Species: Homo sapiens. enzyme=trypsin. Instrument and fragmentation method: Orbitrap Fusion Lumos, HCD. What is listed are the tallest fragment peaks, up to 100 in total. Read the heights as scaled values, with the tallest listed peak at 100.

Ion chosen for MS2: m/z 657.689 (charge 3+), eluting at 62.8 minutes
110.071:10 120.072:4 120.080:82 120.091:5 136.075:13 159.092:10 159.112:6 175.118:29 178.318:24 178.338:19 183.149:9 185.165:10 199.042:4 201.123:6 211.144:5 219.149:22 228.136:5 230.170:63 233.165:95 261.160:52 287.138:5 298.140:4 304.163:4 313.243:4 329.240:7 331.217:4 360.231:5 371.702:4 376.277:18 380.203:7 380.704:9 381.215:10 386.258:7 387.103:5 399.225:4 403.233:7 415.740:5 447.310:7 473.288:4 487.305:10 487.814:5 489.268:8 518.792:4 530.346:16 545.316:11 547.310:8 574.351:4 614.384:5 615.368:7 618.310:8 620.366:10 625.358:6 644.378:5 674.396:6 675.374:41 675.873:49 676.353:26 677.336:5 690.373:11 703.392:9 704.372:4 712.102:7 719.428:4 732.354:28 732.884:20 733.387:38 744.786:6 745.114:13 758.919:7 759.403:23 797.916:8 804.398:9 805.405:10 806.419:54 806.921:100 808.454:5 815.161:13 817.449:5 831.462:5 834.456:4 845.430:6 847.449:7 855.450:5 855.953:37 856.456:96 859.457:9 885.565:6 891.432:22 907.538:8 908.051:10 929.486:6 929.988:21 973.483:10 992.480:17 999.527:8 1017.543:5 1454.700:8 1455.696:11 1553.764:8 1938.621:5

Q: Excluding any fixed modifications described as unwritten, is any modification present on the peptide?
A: Yes, it is modified: a TMT 6/10/11-plex tag on K6.

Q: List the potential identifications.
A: LFVFDK[TMT6plex]TSQSWVER (firm)

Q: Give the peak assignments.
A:
imm(F)	120.080
imm(W)	159.092
y1+	175.118
cleaved tag	230.170
a2+	233.165
b2+	261.160
y2-NH3+	287.138
y2+	304.163
b3+	360.231
y3+	403.233
y9++	675.374
y9++ M+1	675.873
internal VFDK[TMT6plex]	719.428
y10++	732.884
y11-NH3++	797.916
y6+	804.398
y11++	806.419
y11++ M+1	806.921
b12++	834.456
y12-NH3++	847.449
y12++	855.953
y7+	891.432
y13++	929.486
y8+	992.480

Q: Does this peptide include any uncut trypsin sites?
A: The sequence shows 1: after K6.

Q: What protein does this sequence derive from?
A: Ran-binding protein 3 (RANBP3, Q9H6Z4), residues 408 to 421.

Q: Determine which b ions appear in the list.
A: b2, b3 and b12.

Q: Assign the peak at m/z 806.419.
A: m/z: 806.419 | Ion: y11++ | Description: the last 11 residues (FDKTSQSWVER), charge 2+